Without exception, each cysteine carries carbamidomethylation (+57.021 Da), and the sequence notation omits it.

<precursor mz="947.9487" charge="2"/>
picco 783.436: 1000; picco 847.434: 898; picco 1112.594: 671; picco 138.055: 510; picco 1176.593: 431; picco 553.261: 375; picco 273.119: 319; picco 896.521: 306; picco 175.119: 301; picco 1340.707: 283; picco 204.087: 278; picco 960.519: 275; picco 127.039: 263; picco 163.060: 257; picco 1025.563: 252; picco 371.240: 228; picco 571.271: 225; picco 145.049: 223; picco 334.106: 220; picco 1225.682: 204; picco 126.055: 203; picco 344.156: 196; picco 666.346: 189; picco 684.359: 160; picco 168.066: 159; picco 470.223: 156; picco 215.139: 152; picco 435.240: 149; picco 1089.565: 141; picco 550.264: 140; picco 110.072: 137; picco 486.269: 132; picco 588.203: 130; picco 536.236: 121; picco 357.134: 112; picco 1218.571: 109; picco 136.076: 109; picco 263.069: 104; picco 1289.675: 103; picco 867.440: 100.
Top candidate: SGQAM[+15.9949]DLSELPTVDM[+15.9949]IR, 99%
Modified residues: oxidation on M5 and oxidation on M15; Share of listed intensity explained: 62%; Bonds covered: 10 of 16; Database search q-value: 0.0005
Peak assignments: y1 at 175.119 | y3 at 435.240 | y4 at 550.264 | y7 at 847.434 | y8 at 960.519 | y9 at 1089.565 | y10 at 1176.593 | y11 at 1289.675 | b3 at 273.119 | b4 at 344.156 | y3-CH4SO at 371.240 | y4-CH4SO at 486.269 | y7-CH4SO at 783.436 | y8-CH4SO at 896.521 | y9-CH4SO at 1025.563 | y10-CH4SO at 1112.594 | y11-CH4SO at 1225.682 | y12-CH4SO at 1340.707 | b6-H2O at 588.203 | internal-AM[+15.9949]D at 334.106

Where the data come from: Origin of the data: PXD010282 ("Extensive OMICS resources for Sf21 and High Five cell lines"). Species listed for the study: Spodoptera frugiperda and Trichoplusia ni. Recorded for this sample: strain: Sf21; material: cells; extract: tryptic peptides, high pH reversed-phase prefractionated; method: MaxQuant Andromeda peak list, HCD FTMS. The proteins were cleaved with trypsin. The peak lists were processed by MaxQuant, which moves fragments of known charge to their 1+ m/z.